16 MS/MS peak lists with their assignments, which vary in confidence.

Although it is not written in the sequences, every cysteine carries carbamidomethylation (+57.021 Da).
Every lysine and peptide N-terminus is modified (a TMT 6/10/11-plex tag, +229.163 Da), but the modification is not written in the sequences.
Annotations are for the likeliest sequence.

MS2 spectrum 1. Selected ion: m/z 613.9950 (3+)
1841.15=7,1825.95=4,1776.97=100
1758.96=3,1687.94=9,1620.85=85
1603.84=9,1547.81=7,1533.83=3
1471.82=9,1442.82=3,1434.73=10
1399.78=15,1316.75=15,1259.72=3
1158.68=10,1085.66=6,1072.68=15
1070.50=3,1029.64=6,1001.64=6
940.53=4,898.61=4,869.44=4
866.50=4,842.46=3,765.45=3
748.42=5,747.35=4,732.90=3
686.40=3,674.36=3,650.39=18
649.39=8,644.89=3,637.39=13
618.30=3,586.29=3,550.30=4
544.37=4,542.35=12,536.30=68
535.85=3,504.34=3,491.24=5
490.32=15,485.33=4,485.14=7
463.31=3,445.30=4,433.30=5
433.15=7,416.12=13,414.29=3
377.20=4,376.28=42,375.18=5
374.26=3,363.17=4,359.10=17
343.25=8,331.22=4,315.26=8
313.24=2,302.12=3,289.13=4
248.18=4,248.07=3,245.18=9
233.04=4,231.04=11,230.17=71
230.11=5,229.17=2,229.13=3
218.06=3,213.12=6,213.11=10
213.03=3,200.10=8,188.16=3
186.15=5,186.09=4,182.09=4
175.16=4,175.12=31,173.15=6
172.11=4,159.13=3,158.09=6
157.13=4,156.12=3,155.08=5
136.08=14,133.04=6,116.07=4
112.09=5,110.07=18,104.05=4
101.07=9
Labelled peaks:
  175.12 y1
  377.20 y3
  343.25 b1
  414.29 b2
  1029.64 b5
  1158.68 b6
  1259.72 b7
  1316.75 b8
  158.09 y1-17
  289.13 y2-17
  618.30 y6-64
  747.35 y7-64
  1399.78 b9-64
  315.26 a1
  1001.64 a5
  104.05 M immonium
  112.09 R-17 immonium
  230.17 cleaved tag
Peptide call: LAEKEETGM[Oxidation]AMR
Reliability: good
Alternative assignments: none found
Chemical formula: C71[13C]8H136N18[15N]2O25S2; Theoretical neutral mass: 1838.9636 Da; Bond coverage: 8 of 11; Stretches of unproven order: E3-E5, A10-M11

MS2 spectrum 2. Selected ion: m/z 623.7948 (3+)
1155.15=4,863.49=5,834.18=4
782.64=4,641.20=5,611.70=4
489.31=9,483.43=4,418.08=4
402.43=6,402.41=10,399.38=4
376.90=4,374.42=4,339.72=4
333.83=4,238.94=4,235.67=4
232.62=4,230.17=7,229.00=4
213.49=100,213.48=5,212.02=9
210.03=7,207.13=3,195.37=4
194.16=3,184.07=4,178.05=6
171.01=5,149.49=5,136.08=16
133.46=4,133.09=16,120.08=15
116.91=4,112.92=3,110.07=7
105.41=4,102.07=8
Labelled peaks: no assignments
Peptide call: unassigned

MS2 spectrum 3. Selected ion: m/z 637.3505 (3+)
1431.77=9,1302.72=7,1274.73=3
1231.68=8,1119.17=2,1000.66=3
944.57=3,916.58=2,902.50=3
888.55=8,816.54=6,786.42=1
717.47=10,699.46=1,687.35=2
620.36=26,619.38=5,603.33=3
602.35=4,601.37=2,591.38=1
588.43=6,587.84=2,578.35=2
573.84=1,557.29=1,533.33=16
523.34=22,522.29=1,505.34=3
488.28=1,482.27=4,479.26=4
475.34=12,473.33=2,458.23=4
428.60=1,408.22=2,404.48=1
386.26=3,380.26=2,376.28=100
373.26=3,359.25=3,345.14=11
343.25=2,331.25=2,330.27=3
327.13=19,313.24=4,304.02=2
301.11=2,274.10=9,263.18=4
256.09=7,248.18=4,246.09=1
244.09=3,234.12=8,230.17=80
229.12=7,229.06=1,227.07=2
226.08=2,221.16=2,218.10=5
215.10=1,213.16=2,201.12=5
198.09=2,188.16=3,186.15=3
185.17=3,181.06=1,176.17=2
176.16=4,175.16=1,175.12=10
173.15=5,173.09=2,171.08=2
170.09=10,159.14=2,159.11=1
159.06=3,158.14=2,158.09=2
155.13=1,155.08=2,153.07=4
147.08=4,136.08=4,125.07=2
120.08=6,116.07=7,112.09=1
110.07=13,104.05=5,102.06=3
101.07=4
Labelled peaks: no assignments
Peptide call: no confident match

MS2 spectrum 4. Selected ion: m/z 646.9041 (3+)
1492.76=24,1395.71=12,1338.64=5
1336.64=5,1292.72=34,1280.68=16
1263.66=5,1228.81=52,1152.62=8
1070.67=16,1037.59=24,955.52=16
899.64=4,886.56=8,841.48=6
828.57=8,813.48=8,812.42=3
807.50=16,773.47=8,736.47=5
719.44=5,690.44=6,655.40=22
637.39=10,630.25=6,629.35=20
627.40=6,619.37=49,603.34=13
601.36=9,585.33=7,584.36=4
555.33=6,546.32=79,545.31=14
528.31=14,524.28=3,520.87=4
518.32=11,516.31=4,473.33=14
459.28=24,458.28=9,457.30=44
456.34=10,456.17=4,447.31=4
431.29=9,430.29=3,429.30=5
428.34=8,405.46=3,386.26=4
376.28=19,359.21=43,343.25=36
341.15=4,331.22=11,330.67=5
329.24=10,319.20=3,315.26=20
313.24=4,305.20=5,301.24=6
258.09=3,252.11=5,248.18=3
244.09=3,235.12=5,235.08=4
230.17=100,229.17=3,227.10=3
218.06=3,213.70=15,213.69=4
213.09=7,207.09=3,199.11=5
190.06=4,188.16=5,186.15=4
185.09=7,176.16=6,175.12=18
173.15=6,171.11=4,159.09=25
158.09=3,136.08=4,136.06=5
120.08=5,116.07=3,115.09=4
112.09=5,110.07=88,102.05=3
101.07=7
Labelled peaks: no assignments
Peptide call: unassigned

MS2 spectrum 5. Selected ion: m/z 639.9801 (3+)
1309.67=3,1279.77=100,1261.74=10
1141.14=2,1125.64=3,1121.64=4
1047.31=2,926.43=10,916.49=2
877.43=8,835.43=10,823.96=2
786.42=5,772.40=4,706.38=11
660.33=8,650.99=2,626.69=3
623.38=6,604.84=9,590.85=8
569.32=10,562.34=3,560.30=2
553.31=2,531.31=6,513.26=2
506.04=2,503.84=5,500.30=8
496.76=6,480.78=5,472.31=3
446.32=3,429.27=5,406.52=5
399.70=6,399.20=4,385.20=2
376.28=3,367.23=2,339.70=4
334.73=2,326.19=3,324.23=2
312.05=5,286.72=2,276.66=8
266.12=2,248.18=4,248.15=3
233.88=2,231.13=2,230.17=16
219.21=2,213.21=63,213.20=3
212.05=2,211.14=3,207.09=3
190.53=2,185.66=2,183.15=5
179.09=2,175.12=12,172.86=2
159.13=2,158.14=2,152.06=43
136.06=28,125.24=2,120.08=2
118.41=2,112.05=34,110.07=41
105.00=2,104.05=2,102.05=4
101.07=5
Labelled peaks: no assignments
Peptide call: not identified

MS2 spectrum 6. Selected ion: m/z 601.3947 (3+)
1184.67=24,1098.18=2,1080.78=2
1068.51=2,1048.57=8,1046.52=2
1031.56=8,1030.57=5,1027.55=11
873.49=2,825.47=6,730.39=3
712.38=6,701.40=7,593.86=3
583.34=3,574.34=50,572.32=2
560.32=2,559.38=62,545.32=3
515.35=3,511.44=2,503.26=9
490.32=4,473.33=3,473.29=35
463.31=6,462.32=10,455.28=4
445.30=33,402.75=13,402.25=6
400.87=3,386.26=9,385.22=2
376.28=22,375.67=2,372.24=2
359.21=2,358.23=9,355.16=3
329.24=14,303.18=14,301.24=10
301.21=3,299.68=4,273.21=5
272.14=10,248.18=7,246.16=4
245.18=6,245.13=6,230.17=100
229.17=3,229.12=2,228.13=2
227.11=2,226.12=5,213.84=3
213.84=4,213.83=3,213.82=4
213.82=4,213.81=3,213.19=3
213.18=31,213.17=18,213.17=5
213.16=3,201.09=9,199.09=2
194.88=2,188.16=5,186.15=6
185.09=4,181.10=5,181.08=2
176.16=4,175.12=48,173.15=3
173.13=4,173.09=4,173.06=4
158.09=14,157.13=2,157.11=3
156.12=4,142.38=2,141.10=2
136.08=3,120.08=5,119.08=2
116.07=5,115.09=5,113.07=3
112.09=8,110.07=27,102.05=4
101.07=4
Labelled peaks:
  376.28 y1
  473.33 y2
  301.21 b1
  372.24 b2
  473.29 b3
  574.34 b4
  455.28 b3-18
  273.21 a1
  445.30 a3
  230.17 cleaved tag
Peptide call: AATTAKTLIPK
Reliability: speculative
Alternative assignments: none found

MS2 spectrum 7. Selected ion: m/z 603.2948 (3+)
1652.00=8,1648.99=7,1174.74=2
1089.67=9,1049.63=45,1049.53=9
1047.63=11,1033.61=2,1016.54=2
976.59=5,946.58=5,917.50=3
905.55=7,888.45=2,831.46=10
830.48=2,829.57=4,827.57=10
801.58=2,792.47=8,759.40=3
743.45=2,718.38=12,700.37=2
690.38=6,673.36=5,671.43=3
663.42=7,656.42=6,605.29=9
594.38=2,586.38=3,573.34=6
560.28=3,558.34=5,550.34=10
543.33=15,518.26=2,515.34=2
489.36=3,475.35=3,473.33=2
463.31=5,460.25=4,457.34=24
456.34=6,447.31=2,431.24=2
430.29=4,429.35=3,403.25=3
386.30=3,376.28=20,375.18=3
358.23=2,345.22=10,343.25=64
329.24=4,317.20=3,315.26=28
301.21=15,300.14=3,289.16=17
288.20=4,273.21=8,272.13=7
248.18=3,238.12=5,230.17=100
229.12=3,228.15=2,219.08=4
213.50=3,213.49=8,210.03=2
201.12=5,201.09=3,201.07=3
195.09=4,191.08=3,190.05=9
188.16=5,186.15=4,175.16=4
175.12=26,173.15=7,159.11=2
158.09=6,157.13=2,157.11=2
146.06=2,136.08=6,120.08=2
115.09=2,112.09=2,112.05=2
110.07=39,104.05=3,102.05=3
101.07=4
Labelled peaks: no assignments
Peptide call: no peptide assigned

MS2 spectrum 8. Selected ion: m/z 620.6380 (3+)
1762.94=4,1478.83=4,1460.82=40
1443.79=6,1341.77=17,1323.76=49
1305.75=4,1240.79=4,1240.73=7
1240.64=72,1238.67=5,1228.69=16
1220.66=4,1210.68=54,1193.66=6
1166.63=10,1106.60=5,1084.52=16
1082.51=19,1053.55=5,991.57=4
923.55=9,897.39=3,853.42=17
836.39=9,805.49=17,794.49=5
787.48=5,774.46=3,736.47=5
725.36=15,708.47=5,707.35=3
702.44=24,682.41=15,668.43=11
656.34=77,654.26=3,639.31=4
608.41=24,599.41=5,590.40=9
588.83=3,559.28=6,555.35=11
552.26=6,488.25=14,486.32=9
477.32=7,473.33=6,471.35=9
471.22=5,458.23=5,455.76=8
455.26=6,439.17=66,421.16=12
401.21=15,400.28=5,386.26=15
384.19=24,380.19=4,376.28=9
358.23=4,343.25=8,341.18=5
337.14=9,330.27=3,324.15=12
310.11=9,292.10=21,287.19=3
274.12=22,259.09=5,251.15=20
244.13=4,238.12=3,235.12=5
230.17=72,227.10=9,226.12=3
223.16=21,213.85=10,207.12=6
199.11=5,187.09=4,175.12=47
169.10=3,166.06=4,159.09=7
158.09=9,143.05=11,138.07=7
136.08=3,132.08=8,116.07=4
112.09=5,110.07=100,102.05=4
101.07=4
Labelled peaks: no assignments
Peptide call: none found

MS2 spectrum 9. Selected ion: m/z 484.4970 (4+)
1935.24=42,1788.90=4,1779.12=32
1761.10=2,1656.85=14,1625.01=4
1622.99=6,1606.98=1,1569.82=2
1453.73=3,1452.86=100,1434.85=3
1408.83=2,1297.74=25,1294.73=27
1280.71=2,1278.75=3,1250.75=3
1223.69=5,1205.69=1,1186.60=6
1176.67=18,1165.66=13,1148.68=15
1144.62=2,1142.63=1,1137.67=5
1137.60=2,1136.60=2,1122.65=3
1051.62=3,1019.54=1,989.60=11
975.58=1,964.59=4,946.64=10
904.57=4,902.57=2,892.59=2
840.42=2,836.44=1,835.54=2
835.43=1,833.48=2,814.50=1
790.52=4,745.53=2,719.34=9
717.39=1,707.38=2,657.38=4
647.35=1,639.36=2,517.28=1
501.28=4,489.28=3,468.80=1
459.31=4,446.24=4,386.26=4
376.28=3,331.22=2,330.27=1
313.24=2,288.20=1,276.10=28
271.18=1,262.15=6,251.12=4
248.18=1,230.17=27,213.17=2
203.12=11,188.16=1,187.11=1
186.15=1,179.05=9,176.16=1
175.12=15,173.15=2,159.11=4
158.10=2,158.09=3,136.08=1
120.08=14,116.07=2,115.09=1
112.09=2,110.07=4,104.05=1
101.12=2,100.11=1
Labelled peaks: no assignments
Peptide call: none found

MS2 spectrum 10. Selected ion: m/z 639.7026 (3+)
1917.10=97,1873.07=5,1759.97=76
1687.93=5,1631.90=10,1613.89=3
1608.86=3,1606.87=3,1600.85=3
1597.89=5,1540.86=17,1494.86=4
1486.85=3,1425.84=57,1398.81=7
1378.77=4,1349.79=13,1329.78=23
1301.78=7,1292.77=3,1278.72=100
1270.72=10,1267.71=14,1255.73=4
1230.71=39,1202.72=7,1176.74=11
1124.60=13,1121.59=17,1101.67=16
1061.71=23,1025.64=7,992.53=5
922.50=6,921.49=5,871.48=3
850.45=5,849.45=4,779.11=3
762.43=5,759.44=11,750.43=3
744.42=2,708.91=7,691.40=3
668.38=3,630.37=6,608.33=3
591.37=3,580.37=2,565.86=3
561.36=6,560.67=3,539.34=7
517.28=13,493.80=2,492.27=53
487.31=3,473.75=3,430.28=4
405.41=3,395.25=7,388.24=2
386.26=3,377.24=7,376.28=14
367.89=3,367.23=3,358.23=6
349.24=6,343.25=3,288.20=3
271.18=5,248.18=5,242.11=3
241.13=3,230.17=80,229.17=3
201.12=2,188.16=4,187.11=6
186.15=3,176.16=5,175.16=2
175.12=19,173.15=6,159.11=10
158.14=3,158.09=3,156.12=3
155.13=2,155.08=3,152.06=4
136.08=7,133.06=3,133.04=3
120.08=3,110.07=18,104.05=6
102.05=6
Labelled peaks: no assignments
Peptide call: no peptide assigned

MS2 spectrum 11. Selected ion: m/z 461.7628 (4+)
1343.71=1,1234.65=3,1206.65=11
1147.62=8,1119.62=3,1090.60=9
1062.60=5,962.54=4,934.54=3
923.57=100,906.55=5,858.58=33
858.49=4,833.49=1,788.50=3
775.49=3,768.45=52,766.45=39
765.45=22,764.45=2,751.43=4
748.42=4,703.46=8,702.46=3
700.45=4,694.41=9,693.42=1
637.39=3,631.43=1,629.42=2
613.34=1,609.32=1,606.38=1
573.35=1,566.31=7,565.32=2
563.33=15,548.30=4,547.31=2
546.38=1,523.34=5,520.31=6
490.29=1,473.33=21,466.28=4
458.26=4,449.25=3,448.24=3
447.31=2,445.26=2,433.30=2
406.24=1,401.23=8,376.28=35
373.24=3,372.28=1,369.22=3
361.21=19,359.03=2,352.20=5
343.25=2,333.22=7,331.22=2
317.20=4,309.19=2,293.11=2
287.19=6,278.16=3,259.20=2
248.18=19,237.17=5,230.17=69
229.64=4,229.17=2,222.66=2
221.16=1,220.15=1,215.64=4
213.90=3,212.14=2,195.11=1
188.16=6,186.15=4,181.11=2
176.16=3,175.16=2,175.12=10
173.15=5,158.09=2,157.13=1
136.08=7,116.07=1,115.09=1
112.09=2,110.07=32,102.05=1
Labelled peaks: no assignments
Peptide call: no peptide assigned

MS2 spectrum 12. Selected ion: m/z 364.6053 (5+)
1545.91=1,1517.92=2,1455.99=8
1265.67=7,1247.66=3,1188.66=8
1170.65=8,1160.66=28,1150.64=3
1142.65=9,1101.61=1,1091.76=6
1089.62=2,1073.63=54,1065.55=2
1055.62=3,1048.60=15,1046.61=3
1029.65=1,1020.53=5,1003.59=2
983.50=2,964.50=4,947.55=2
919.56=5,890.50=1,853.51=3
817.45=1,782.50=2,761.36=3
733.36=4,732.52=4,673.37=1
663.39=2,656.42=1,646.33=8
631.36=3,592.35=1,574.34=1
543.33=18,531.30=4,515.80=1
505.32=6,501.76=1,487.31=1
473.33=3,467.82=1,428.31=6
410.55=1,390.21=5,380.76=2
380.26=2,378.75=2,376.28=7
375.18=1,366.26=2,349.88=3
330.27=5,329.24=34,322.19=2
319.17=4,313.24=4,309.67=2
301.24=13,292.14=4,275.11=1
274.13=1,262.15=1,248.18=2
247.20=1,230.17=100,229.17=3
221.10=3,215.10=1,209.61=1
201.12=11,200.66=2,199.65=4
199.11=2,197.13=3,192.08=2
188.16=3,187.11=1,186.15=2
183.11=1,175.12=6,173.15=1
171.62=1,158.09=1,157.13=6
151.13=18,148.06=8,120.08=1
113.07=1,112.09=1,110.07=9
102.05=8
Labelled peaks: no assignments
Peptide call: no peptide assigned

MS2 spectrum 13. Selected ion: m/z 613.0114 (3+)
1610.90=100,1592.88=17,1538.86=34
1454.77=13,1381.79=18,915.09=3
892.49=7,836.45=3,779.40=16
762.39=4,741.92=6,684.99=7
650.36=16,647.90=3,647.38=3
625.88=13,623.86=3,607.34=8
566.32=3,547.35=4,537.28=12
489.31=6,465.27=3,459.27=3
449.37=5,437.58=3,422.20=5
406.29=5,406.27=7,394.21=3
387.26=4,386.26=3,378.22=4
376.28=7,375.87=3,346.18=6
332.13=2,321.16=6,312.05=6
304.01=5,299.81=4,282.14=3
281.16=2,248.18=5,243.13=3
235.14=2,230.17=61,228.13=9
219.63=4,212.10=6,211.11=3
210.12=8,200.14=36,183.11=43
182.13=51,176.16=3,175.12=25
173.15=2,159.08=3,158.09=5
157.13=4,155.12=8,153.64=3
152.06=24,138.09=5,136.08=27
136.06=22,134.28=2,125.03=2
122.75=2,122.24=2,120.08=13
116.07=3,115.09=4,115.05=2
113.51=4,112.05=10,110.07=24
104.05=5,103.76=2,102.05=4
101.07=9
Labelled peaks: no assignments
Peptide call: unidentified

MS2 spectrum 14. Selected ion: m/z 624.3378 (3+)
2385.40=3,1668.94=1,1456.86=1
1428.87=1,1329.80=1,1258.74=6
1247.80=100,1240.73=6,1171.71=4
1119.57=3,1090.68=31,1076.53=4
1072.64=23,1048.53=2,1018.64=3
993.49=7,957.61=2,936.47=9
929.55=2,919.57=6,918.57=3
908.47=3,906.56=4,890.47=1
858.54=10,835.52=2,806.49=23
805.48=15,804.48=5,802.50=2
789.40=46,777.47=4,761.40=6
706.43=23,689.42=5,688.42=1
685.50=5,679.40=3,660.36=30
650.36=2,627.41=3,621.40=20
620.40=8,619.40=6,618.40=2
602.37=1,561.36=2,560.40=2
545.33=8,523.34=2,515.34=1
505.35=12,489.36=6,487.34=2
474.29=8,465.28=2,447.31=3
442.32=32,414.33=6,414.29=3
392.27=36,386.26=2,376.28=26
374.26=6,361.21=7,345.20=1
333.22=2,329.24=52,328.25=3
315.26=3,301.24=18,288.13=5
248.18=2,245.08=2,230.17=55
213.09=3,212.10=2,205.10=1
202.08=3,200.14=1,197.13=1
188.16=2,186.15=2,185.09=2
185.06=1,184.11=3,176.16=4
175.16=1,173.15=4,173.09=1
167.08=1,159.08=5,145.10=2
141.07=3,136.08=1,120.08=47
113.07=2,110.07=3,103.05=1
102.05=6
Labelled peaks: no assignments
Peptide call: no peptide assigned

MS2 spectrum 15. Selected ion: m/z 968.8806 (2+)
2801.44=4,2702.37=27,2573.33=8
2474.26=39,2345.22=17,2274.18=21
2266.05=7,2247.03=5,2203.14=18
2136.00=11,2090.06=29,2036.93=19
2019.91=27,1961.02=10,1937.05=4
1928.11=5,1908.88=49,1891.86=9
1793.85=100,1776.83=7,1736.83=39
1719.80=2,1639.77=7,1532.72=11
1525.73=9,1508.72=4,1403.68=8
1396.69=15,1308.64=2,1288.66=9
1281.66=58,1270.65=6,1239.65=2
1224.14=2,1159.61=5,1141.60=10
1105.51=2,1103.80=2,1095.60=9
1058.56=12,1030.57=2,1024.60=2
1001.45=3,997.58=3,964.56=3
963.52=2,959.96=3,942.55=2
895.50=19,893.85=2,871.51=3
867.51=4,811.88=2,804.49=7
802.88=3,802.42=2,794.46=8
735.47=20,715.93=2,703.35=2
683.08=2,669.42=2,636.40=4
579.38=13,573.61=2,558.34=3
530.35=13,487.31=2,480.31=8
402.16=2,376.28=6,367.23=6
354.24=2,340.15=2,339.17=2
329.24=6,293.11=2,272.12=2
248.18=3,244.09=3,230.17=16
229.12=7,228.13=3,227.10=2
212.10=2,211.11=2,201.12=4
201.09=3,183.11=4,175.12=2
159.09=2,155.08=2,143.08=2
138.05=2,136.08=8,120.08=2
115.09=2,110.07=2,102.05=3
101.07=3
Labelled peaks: no assignments
Peptide call: unassigned

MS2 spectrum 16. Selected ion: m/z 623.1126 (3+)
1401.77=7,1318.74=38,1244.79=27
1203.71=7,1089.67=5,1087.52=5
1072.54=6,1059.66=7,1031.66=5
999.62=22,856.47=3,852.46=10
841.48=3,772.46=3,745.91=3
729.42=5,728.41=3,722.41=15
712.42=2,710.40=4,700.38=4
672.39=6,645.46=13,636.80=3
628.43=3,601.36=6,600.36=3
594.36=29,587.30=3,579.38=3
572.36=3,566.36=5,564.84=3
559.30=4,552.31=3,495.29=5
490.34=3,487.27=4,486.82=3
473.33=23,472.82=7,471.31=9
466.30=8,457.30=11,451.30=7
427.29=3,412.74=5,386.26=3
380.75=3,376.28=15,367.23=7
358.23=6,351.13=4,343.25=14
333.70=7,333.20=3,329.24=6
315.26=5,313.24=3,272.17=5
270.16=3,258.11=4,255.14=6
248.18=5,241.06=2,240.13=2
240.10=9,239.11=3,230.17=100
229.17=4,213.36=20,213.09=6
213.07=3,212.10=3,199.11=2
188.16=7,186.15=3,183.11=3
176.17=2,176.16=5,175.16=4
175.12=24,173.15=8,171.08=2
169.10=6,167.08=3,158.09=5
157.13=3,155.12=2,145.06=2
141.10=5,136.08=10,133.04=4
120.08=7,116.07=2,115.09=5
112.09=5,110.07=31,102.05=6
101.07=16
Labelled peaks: no assignments
Peptide call: no reliable match

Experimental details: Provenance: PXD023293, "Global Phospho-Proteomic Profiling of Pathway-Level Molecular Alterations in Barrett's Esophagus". The sample was taken from Homo sapiens. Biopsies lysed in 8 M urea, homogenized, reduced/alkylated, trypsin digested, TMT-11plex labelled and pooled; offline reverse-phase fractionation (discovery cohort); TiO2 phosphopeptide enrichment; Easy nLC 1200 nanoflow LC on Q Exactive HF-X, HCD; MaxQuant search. The peptides result from digestion with trypsin. Which instrument? Q Exactive HF-X. The software merged each recognised isotope cluster into one peak at charge 1.